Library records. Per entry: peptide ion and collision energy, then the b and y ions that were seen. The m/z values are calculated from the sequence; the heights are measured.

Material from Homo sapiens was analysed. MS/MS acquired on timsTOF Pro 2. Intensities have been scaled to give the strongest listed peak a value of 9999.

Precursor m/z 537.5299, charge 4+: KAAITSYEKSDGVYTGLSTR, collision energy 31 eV
533.304, 9999 (y(5))
634.352, 7626 (y(6))
476.283, 6015 (y(4))
363.199, 5512 (y(3))
864.446, 3589 (b(8))
384.261, 3193 (b(4))
735.404, 3166 (b(7))
1079.573, 2428 (b(10))
626.314, 2190 (b(12)++)
675.849, 1874 (b(13)++)
271.176, 1794 (b(3))
276.167, 1767 (y(2))
882.426, 1636 (y(16)++)
797.415, 1477 (y(7))
572.340, 1319 (b(6))
992.541, 633 (b(9))
485.308, 607 (b(5))
1251.622, 554 (b(12))
936.473, 528 (b(18)++)

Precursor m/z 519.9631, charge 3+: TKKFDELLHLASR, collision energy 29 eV
583.331, 9999 (y(5))
333.188, 5483 (y(3))
446.272, 5351 (y(4))
405.253, 4912 (y(7)++)
505.313, 4428 (b(4))
527.288, 4384 (y(9)++)
664.870, 4211 (y(11)++)
431.737, 3596 (b(7)++)
469.775, 3464 (y(8)++)
358.245, 3244 (b(3))
556.809, 3200 (b(9)++)
696.415, 2939 (y(6))
862.467, 2588 (b(7))
975.551, 2544 (b(8))
292.169, 2500 (y(5)++)
1200.637, 2456 (y(10))
620.340, 2324 (b(5))
1053.569, 2149 (y(9))
809.499, 1974 (y(7))
938.542, 1974 (y(8))
600.822, 1578 (y(10)++)

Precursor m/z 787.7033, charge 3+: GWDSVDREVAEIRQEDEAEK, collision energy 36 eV
559.278, 9999 (y(9)++)
943.437, 8110 (b(16)++)
708.852, 6533 (y(12)++)
276.155, 5903 (y(2))
1043.477, 5746 (b(18)++)
1059.501, 5746 (y(18)++)
1107.999, 5668 (b(19)++)
821.403, 5590 (b(14)++)
476.235, 5512 (y(4))
659.318, 5512 (y(11)++)
1007.959, 4646 (b(17)++)
1246.591, 4253 (y(10))
1244.554, 3386 (b(11))
1044.474, 3071 (b(9))
851.424, 2834 (y(14)++)
1117.548, 2597 (y(9))
720.305, 945 (y(6))
679.323, 709 (b(12)++)

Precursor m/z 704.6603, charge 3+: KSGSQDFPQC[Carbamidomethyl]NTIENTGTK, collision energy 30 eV
750.342, 9999 (b(7))
649.315, 6352 (y(6))
681.820, 5385 (y(12)++)
633.293, 4448 (y(11)++)
977.490, 4448 (y(9))
675.791, 4143 (b(12)++)
625.267, 3618 (b(11)++)
762.399, 3535 (y(7))
381.703, 3342 (y(7)++)
432.227, 3342 (y(8)++)
424.201, 2734 (b(8)++)
1137.521, 2651 (y(10))
569.264, 2568 (y(10)++)
847.394, 2514 (b(8))
603.273, 2265 (b(6))
863.447, 2265 (y(8))
568.245, 2016 (b(10)++)
732.333, 1933 (b(13)++)
488.230, 1905 (b(9)++)
520.273, 1850 (y(5))
406.230, 1658 (y(4))
975.453, 1658 (b(9))
488.246, 1546 (b(5))
1249.527, 1520 (b(11))
755.354, 1409 (y(13)++)
1350.574, 1326 (b(12))
1362.632, 1299 (y(12))
489.249, 1215 (y(9)++)
920.413, 1215 (y(16)++)
904.399, 1077 (b(16)++)

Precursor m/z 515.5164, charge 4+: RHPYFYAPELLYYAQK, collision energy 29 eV
672.335, 9999 (y(5))
935.452, 4587 (b(7))
432.711, 4392 (b(6)++)
468.230, 4345 (b(7)++)
701.352, 3520 (b(5))
785.419, 2912 (y(6))
1124.599, 2912 (y(9))
294.167, 2839 (b(2))
351.180, 2741 (b(5)++)
516.756, 2717 (b(8)++)
509.272, 2622 (y(4))
346.208, 2573 (y(3))
336.671, 2475 (y(5)++)
554.283, 2232 (b(4))
581.277, 2160 (b(9)++)
277.645, 1795 (b(4)++)
1161.548, 1723 (b(9))
898.503, 1165 (y(7))
391.220, 1141 (b(3))
637.819, 1141 (b(10)++)
864.415, 1141 (b(6))
1387.716, 801 (b(11))
1027.546, 267 (y(8))

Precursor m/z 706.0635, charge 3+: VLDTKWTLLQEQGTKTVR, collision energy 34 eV
661.399, 9999 (y(6))
459.754, 7499 (y(8)++)
523.783, 5952 (y(9)++)
1046.559, 4772 (y(9))
636.867, 4636 (y(11)++)
580.325, 4499 (y(10)++)
599.845, 3908 (b(10)++)
895.002, 3908 (y(15)++)
687.391, 3864 (y(12)++)
728.396, 3728 (b(12)++)
780.431, 3635 (y(13)++)
844.478, 3454 (y(14)++)
535.816, 3408 (b(9)++)
557.329, 3274 (b(5))
604.378, 3274 (y(5))
429.234, 3181 (b(4))
789.458, 3181 (y(7))
1009.057, 3091 (y(17)++)
1070.625, 3000 (b(9))
844.456, 2910 (b(7))
1272.727, 2773 (y(11))
328.187, 2455 (b(3))
918.500, 2409 (y(8))
375.235, 2363 (y(3))
395.233, 2228 (y(7)++)
952.515, 2046 (y(16)++)
331.203, 1545 (y(6)++)
1373.775, 1136 (y(12))
743.409, 1000 (b(6))
1159.643, 1000 (y(10))
1559.854, 954 (y(13))
957.540, 409 (b(8))

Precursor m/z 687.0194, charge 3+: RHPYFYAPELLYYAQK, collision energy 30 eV
672.335, 9999 (y(5))
562.803, 6918 (y(9)++)
294.167, 6249 (b(2))
351.180, 5000 (b(5)++)
598.322, 4792 (y(10)++)
432.711, 4624 (b(6)++)
864.415, 4541 (b(6))
935.452, 4084 (b(7))
1124.599, 3833 (y(9))
468.230, 3791 (b(7)++)
898.503, 3791 (y(7))
391.220, 3750 (b(3))
701.352, 3542 (b(5))
554.283, 3208 (b(4))
775.893, 3208 (b(12)++)
346.208, 3083 (y(3))
509.272, 2959 (y(4))
785.419, 2666 (y(6))
581.277, 2458 (b(9)++)
956.973, 2375 (b(15)++)
857.425, 2250 (b(13)++)
637.819, 1792 (b(10)++)
1027.546, 1666 (y(8))
1195.636, 1625 (y(10))
1161.548, 875 (b(9))

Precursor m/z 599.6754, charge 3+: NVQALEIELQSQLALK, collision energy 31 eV
768.425, 9999 (b(7))
444.318, 8852 (y(4))
787.467, 8022 (y(7))
526.298, 7397 (b(5))
260.197, 7289 (y(2))
572.377, 6977 (y(5))
450.779, 6459 (y(8)++)
342.177, 5727 (b(3))
413.214, 5624 (b(4))
655.341, 5522 (b(6))
659.409, 4687 (y(6))
900.551, 4480 (y(8))
1029.594, 3855 (y(9))
1271.721, 3855 (y(11))

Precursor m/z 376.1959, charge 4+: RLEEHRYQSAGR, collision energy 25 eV
390.210, 9999 (y(4))
411.222, 8559 (b(6)++)
232.140, 6210 (y(2))
399.235, 5908 (b(3))
419.220, 4470 (y(7)++)
518.268, 4167 (y(5))
665.337, 3559 (b(5))
681.331, 909 (y(6))